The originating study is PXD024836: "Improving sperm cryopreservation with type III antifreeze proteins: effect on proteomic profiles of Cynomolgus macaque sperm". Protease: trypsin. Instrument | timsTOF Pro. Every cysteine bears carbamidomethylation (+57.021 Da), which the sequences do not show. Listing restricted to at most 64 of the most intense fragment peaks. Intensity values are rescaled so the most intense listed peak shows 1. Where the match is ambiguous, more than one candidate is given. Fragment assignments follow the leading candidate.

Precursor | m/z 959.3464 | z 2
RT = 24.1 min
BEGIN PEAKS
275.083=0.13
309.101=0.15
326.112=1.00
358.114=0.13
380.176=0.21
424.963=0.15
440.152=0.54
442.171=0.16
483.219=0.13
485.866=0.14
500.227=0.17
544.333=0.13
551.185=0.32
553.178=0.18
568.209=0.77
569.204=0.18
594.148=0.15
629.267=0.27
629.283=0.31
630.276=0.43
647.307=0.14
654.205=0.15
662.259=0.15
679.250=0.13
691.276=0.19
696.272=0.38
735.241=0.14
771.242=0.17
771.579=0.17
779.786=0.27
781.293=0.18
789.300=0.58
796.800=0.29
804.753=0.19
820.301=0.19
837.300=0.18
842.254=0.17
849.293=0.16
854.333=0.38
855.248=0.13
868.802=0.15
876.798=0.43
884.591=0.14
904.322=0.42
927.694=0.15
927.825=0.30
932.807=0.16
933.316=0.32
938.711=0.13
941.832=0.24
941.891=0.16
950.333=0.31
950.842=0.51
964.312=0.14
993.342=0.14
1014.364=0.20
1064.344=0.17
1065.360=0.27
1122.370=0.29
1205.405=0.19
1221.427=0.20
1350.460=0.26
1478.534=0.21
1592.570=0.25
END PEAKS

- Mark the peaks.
  - y2, 326.112
- y4, 568.209
- b7, 789.300
- y3, 440.152
- parent-H2O^2 13C, 950.842
- b8, 904.322
- y7, 854.333
- y5, 696.272
- y4-NH3, 551.185
- parent-H2O^2, 950.333
- b6, 629.267
- b12, 1350.460
- b14, 1592.570
- b13, 1478.534
- y8, 1014.364
- y7-NH3, 837.300
- b9, 1064.344
- b5, 500.227

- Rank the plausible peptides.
  LEAGEECDCGTQQNCF
Estimated confidence: confident, 99%
Next best: none close

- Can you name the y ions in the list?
  y2, y3, y4, y5, y7 and y8.

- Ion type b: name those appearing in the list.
  b5, b6, b7, b8, b9, b12, b13 and b14.

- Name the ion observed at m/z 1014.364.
  The signal at m/z 1014.364 is annotated y8: the last 8 residues (CGTQQNCF), charge 1+.

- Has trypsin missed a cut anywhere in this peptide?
  None present.